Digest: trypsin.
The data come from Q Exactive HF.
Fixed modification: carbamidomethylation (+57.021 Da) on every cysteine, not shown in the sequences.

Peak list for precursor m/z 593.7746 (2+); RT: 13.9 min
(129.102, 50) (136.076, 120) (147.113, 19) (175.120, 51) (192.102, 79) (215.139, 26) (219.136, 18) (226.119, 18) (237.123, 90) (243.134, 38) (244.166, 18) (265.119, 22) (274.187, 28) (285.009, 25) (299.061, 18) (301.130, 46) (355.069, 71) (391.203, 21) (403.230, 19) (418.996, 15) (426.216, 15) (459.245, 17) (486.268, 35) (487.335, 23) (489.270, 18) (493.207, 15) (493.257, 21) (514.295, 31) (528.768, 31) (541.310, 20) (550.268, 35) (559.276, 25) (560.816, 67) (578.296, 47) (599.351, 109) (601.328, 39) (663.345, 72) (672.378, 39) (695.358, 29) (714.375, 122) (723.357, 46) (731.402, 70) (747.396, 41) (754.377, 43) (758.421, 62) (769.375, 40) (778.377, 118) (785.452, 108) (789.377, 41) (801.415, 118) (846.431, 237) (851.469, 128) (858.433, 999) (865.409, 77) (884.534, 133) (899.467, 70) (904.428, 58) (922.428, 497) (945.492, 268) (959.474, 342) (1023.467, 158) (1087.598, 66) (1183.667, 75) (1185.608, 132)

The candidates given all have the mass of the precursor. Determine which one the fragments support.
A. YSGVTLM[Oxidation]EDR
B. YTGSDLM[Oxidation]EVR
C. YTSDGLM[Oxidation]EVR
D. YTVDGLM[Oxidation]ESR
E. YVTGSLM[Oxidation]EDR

Answer: B, YTGSDLM[Oxidation]EVR. Matched b and y fragment ions: 2 for A, 10 for B, 8 for C, 4 for D and 2 for E.

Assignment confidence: 99%
Assignments: 136.076 [Y immonium]; 175.120 [y1]; 237.123 [a2]; 265.119 [b2]; 274.187 [y2]; 403.230 [y3]; 486.268 [y4-CH4SO]; 550.268 [y4]; 599.351 [y5-CH4SO]; 663.345 [y5]; 714.375 [y6-CH4SO]; 778.377 [y6]; 801.415 [y7-CH4SO]; 858.433 [y8-CH4SO]; 865.409 [y7]; 904.428 [y8-H2O]; 922.428 [y8]; 959.474 [y9-CH4SO]; 1023.467 [y9]